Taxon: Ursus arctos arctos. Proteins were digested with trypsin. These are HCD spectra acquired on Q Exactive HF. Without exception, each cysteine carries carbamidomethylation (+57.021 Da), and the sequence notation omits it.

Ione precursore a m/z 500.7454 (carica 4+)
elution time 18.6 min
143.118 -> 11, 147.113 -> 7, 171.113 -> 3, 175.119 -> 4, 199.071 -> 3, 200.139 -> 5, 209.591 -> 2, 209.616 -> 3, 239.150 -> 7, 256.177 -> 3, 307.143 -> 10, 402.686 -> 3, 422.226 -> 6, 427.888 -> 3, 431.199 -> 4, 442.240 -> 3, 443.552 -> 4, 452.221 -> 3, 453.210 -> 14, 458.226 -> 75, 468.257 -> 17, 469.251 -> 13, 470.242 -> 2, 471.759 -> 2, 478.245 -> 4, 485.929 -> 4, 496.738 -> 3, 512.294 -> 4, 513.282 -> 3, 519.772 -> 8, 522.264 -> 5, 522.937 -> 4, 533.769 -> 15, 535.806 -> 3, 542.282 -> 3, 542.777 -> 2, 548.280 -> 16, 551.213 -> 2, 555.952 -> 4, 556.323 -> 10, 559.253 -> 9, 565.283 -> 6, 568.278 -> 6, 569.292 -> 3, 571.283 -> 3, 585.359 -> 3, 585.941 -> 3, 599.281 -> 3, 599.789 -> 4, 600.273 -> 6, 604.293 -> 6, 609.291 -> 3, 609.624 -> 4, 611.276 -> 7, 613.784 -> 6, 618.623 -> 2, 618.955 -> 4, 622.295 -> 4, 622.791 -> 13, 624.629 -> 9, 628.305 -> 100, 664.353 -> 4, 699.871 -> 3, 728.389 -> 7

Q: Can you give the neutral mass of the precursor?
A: That works out to 1998.952 Da: (m/z − 1.00728) × 4.

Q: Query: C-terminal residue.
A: Lysine, K.

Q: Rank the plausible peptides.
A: NLREDVRPDTPRDECK, 0.99

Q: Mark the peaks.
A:
- 147.113: y1
- 200.139: a2
- 209.591: y3-H2O 2+
- 256.177: VR internal
- 307.143: y2
- 402.686: y6 2+
- 442.240: b7 2+
- 453.210: y7 2+
- 458.226: y11 3+
- 468.257: DVRP internal
- 513.282: b4
- 522.264: b13 3+
- 548.280: b9 2+
- 551.213: y4
- 559.253: y9 2+
- 565.283: b14 3+
- 611.276: b5-NH3
- 618.623: b15 3+
- 618.955: b15 3+ isotope
- 628.305: b5

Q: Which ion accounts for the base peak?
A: The ion b5 accounts for m/z 628.305: the first 5 residues (NLRED), charge 1+.

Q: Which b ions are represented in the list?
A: b4, b5, b7, b9, b13, b14 and b15.

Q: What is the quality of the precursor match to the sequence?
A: The m/z calculates to 500.7458, so the error is -0.8 ppm.